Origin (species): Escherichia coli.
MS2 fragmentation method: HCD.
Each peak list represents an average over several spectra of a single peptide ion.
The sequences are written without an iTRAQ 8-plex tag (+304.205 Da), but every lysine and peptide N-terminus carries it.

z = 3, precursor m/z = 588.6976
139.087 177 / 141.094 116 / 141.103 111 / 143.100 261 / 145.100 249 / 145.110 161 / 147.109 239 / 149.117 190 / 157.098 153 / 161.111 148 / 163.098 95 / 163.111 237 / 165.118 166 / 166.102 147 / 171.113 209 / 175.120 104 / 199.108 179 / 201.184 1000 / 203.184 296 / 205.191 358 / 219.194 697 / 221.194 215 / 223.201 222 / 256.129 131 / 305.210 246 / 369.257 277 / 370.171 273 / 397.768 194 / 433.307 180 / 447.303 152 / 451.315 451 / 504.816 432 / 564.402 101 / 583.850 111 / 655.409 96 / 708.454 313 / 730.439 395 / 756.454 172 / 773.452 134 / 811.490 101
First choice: KGVDTGFK [99%]
PTMs: only the fixed ones; Bond coverage: 7 of 7; Protein match: Leucine--tRNA ligase (leuS, P07813); Location: 301-308; Species: Escherichia coli
Interpreted peaks:
* 305.210 = whole tag
* 369.257 = b(1)^2
* 397.768 = b(2)^2
* 433.307 = y(1)-H2O
* 447.303 = b(3)^2
* 451.315 = y(1)
* 504.816 = b(4)^2
* 583.850 = b(6)^2
* 655.409 = y(3)
* 756.454 = y(4)